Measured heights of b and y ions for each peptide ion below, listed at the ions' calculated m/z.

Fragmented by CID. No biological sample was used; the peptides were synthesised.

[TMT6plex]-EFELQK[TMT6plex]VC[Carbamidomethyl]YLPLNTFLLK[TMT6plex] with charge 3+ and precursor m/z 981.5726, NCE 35
1. [359.213,10] = b1
2. [376.276,150] = y1
3. [489.360,60] = y2
4. [506.281,20] = b2
5. [539.347,30] = y7^2
6. [587.873,60] = y8^2
7. [602.444,80] = y3
8. [617.366,110] = b6^2
9. [635.324,50] = b3
10. [644.416,40] = y9^2
11. [666.900,200] = b7^2
12. [746.915,250] = b8^2
13. [749.512,100] = y4
14. [805.963,30] = y11^2
15. [828.447,600] = b9^2
16. [850.560,180] = y5
17. [855.497,20] = y12^2
18. [876.466,110] = b5
19. [884.989,1000] = b10^2
20. [933.515,110] = b11^2
21. [964.603,250] = y6
22. [990.057,20] = b12^2
23. [1034.126,60] = y13^2
24. [1047.079,50] = b13^2
25. [1077.687,50] = y7
26. [1097.603,190] = b14^2
27. [1098.155,60] = y14^2
28. [1171.137,40] = b15^2
29. [1174.740,580] = y8
30. [1219.218,30] = y16^2
31. [1227.679,80] = b16^2
32. [1284.221,80] = b17^2
33. [1287.824,30] = y9
34. [1292.752,70] = y17^2
35. [1332.793,30] = b7
36. [1450.887,30] = y10
37. [1610.918,40] = y11
38. [1768.971,50] = b10

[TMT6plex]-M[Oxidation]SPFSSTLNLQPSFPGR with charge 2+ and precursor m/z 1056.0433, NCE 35
1. [660.346,857] = y6
2. [788.405,143] = y7
3. [1015.532,1000] = y9
4. [1451.740,428] = b11
5. [1647.849,286] = y15
6. [1734.881,143] = y16

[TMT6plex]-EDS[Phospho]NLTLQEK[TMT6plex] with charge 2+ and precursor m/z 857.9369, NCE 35
1. [359.213,230] = b1
2. [376.276,870] = y1
3. [474.240,1000] = b2
4. [505.318,320] = y2
5. [621.321,10] = y8^2
6. [633.377,400] = y3
7. [641.238,40] = b3
8. [746.461,470] = y4
9. [755.281,60] = b4
10. [847.509,260] = y5
11. [868.365,120] = b5
12. [960.593,190] = y6
13. [969.413,30] = b6
14. [1074.636,750] = y7
15. [1082.497,50] = b7
16. [1210.555,120] = b8
17. [1241.634,590] = y8
18. [1339.598,180] = b9
19. [1356.661,50] = y9

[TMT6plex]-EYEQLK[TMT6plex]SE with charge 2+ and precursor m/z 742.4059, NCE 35
1. [359.213,230] = b1
2. [481.771,10] = y6^2
3. [522.276,130] = b2
4. [563.303,40] = y7^2
5. [592.350,290] = y3
6. [625.363,1000] = b6^2
7. [651.319,370] = b3
8. [668.879,370] = b7^2
9. [705.434,230] = y4
10. [779.377,250] = b4
11. [833.493,300] = y5
12. [892.461,220] = b5
13. [962.536,160] = y6
14. [1125.599,360] = y7